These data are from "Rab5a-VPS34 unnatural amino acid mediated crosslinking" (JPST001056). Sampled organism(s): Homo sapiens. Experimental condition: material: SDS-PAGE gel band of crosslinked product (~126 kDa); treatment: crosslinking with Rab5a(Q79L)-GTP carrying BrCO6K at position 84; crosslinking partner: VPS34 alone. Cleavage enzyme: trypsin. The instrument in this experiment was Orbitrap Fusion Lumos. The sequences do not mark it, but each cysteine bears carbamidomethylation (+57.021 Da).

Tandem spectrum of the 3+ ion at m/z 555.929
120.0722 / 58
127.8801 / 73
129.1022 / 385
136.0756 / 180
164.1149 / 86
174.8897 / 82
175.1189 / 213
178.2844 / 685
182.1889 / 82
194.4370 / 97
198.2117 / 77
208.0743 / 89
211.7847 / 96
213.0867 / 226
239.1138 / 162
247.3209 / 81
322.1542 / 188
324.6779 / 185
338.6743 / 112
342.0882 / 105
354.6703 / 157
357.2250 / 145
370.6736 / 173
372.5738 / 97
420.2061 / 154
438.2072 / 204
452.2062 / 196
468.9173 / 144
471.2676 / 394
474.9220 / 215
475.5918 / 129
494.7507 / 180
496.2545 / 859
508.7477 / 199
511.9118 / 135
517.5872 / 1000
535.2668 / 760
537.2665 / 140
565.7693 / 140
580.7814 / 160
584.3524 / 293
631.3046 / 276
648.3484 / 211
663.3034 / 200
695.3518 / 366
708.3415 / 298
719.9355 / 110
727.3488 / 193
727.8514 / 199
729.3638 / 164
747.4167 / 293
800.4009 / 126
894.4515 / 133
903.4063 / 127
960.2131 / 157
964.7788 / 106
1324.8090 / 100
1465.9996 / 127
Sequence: DPKTHEM[+15.9949]YLNVM[+15.9949]R
ID confidence: secure, 99%
Modified residues: oxidation on M7 and oxidation on M12; Calculated monoisotopic mass: 1664.7651 Da; Share of listed intensity explained: 53%; Bonds covered: 8 of 12; Protein: Phosphatidylinositol 3-kinase catalytic subunit type 3 (PIK3C3, Q8NEB9); Protein positions: 510-522; Taxon: Homo sapiens; Neutral mass: 1664.765 Da; Residues whose order the peaks leave open: T4-E6, M7-Y8, N10-V11
Peaks accounted for: 517.5872 [y12³⁺] | 496.2545 [internal KTHE] | 535.2668 [y4] | 471.2676 [y4-CH4SO] | 695.3518 [y11-CH4SO²⁺] | 584.3524 [y5-CH4SO] | 747.4167 [y6-CH4SO] | 631.3046 [y10-CH4SO²⁺] | 213.0867 [b2] | 175.1189 [y1] | 648.3484 [y5] | 663.3034 [y10²⁺] | 727.8514 [y11²⁺ 13C] | 727.3488 [y11²⁺] | 322.1542 [y2] | 324.6779 [y5²⁺] | 136.0756 [Imm-Y] | 354.6703 [b6²⁺] | 357.2250 [y3-CH4SO] | 894.4515 [y7-CH4SO]